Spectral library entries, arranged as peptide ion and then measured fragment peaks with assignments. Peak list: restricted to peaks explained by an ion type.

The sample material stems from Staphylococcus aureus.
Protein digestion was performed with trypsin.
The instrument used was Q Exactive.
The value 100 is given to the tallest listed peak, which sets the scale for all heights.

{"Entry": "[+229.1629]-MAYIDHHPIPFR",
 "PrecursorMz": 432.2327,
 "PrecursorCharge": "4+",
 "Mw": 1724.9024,
 "peak_list": [[110.072, 100, "immonium H"], [112.087, 2, "immonium R-NH3"], [120.081, 3, "immonium F"], [136.076, 70, "immonium Y"], [158.093, 5, "y1-NH3+"], [175.119, 32, "y1+"], [217.134, 10, "int PF-CO"], [225.098, 4, "int DH-CO"], [230.170, 16, "whole tag"], [235.119, 5, "int HP"], [245.128, 7, "int PF"], [247.130, 5, "int HH-CO"], [253.093, 19, "int DH"], [275.125, 11, "int HH"], [305.161, 8, "y2-NH3+"], [322.187, 8, "y2+"], [333.216, 12, "a1+"], [361.211, 37, "b1+"], [366.177, 7, "int IDH"], [390.152, 10, "int DHH"], [401.230, 4, "y3-H2O+"], [402.214, 17, "y3-NH3+"], [404.253, 16, "a2+"], [419.240, 62, "y3+"], [503.236, 2, "int IDHH"], [532.325, 4, "y4+"], [567.317, 13, "a3+"], [595.311, 38, "b3+"], [612.349, 2, "y5-NH3+"], [629.377, 59, "y5+"], [708.395, 4, "b4+"], [766.436, 13, "y6+"], [823.422, 26, "b5+"], [932.486, 6, "a6+"], [942.472, 2, "b6-H2O+"], [960.481, 15, "b6+"], [1069.545, 4, "a7+"], [1097.541, 2, "b7+"]]}
Chance of being right: 99%